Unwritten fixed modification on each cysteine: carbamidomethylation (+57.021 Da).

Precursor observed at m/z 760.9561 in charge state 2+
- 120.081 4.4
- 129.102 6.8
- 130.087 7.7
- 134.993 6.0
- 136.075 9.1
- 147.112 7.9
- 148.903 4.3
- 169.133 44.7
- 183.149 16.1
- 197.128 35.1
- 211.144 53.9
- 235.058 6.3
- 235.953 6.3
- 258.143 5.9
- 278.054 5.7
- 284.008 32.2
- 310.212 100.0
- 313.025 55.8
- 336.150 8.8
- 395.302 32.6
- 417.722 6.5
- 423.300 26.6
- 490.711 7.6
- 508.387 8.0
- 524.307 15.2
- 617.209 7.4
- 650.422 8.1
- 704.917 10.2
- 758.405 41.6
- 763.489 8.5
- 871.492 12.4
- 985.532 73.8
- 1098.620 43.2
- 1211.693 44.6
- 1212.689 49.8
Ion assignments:
- y1, 147.112
- y4, 524.307
- y6, 758.405
- y7, 871.492
- y8, 985.532
- y9, 1098.620
- y10, 1211.693
- b2, 211.144
- b3, 310.212
- b4, 423.300
- b6, 650.422
- y1-H2O, 129.102
- y1-NH3, 130.087
- a2, 183.149
- a4, 395.302
- int(PV-CO), 169.133
- int(PV), 197.128
- imm. F, 120.081
- imm. Y, 136.075
- y10+i, 1212.689
Putative IDs: {"LPVLLNLSFTYLK": "99%"}
Mods: none | Chemical formula: C75H121N15O18 | Explained intensity: 78% | Backbone bonds with an ion: 8 of 12 | From protein: Inactive peptidyl-prolyl cis-trans isomerase FKBP6 (FKBP6, O75344) | Protein positions: 219-231 | Species: Homo sapiens | Precursor neutral mass: 1519.898 Da

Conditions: In terms of species, the sample is from Homo sapiens. The proteins were cleaved with trypsin. The data were collected using HCD fragmentation.